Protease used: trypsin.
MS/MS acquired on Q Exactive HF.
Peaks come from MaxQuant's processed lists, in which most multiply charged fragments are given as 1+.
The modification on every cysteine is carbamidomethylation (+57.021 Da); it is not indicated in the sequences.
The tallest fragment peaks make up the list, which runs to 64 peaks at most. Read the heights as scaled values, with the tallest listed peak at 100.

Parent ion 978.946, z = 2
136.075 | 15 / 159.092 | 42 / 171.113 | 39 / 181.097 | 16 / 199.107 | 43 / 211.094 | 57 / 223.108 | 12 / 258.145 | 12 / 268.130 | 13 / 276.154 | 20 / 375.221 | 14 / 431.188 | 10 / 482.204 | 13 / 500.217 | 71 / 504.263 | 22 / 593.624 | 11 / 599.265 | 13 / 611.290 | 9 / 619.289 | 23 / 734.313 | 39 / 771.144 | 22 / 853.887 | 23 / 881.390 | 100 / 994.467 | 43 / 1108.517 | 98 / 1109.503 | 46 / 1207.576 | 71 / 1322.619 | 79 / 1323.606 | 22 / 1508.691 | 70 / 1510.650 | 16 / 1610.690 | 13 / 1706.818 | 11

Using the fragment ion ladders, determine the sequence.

Taking the precursor at m/z 978.946 with its charge of 2+, we get a neutral mass of 1955.877 Da.

y-ion ladder, read starting at the C-terminus, from H2O plus a proton (19.018):
y2 276.154: +257.136 = maybe A + W, or E + K, or R + T; order not shown
y3 375.221: +99.067 = V
y4 504.263: +129.042 = E
y5 619.289: +115.026 = D
y6 734.313: +115.024 = D
y7 881.390: +147.077 = F
y8 994.467: +113.077 = L/I
y9 1108.517: +114.050 = N
y10 1207.576: +99.059 = V
y11 1322.619: +115.043 = D
y12 1508.691: +186.072 = W
Remainder from the last y ion to MH+: 448.19 = an unresolved gap

Result: [gap 448.19]WDVNLFDDEV[gap 257.136], incomplete where a mass is shown. I and L are not distinguished.

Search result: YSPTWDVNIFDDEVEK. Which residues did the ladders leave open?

Gap 448.19 -> YSPT (448.196)
Gap 257.136 -> EK (257.138)
Calculated mass 1955.879 Da; observed 1955.877 Da.

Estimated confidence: 0.99
Peak annotations: 276.154 y2; 375.221 y3; 504.263 y4; 619.289 y5; 734.313 y6; 881.390 y7; 994.467 y8; 1108.517 y9; 1207.576 y10; 1322.619 y11; 1508.691 y12; 1706.818 y14; 853.887 y14^2+; 258.145 y2-H2O; 431.188 b4-H2O; 223.108 a2; 171.113 PT-CO internal; 181.097 PT-H2O internal; 199.107 PT internal; 136.075 immonium Y; 159.092 immonium W